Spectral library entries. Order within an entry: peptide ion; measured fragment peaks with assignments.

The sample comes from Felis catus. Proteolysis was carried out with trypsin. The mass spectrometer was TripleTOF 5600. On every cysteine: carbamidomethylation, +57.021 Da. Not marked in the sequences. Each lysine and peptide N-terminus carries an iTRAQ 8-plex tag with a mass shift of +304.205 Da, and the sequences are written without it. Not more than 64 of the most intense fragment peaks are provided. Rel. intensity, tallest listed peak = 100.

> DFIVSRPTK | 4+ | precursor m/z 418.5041
110.075 8
112.088 7
129.106 4
130.083 6
136.076 7
139.088 4
143.098 5
143.113 5
145.108 9
147.110 6
149.119 5
157.099 7
159.109 5
160.092 6
161.111 5
163.098 8
172.128 4
174.135 7
188.152 6
190.158 4
201.184 25
202.114 4
203.186 10
205.193 9
219.199 8
221.194 8
223.204 6
227.116 7
305.212 38 tag ion
322.242 4
323.194 7
323.215 4
343.208 7 VSR internal
343.220 4
345.214 5
414.266 4
420.235 100 b1
421.226 8
421.253 8
442.266 9
451.315 14 y1
451.338 6
539.285 5
539.315 15 a2
559.324 11
566.323 4
567.293 10
567.316 22 b2
588.348 5
649.418 8 y3
652.383 4 a3
670.398 4
680.387 4 b3
687.415 20
719.374 6
800.501 5
805.509 4 y4
829.510 4
843.497 4
845.511 6
849.508 4
892.549 13 y5
991.615 26 y6
1103.694 6
Assignment confidence: 0.99

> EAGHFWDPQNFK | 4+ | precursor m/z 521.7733
110.074 56 imm. H
129.106 11
130.066 16
136.078 21
139.089 17
141.095 18
143.101 20
143.110 16
145.106 26
147.112 19
149.118 11
157.099 8
158.091 8
159.091 13 imm. W
159.104 13
160.091 8
162.094 7
163.115 8
175.121 15
185.093 8
201.124 8
201.185 60
203.188 28
205.193 34
213.090 19
219.195 36
221.196 21
223.200 16
226.122 22
227.064 8
259.080 9
305.210 27 tag ion
305.214 20
323.135 13
323.222 18
336.192 17
388.280 12
418.303 7
420.243 9
434.240 19
434.254 24 b1
451.313 100 y1
452.333 13
461.309 7
477.254 13
505.284 10 b2
548.374 10
562.309 50 b3
562.343 11
598.377 10 y2
671.380 16
677.371 8
695.399 8 y3-NH3
699.356 20
699.362 23 b4
699.386 44
713.397 8
818.444 19 a5
846.394 8
846.441 21 b5
1129.527 8 b7-H2O
1147.539 48
1147.546 13 b7
1372.649 8 b9
Assignment confidence: 0.99

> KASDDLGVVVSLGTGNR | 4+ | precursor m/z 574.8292
110.073 18
136.077 84
139.088 11
141.095 11
143.101 12
143.111 12
145.104 22
147.110 8
149.118 9
153.110 11
159.093 8
171.152 7
173.129 11
175.120 23 y1
201.125 10
201.184 31
203.184 14
205.190 14
207.127 9
219.196 21
221.196 14
223.202 10
229.125 7
235.121 11
265.120 7
293.118 9
305.211 26
315.176 10
323.216 7
338.183 21
346.190 8 y3
369.263 6 b1++
388.282 7
440.275 10
447.234 12 y4
451.305 10
451.322 15
468.275 36
486.247 11 y5-H2O
491.297 8
504.248 44 y5
504.266 21
548.334 7
568.280 9
617.334 10 y6
619.875 7 b6++
631.335 15
704.375 42 y7
760.379 9
803.410 10
803.436 12 y8
804.459 6
958.460 14
958.499 7
1010.602 12 b4
1071.562 11
1125.637 45 b5
1293.710 8
1295.735 100 b7
1296.789 11
1366.792 8
1394.780 27
1394.822 34 b8
1493.889 9 b9
Assignment confidence: 0.99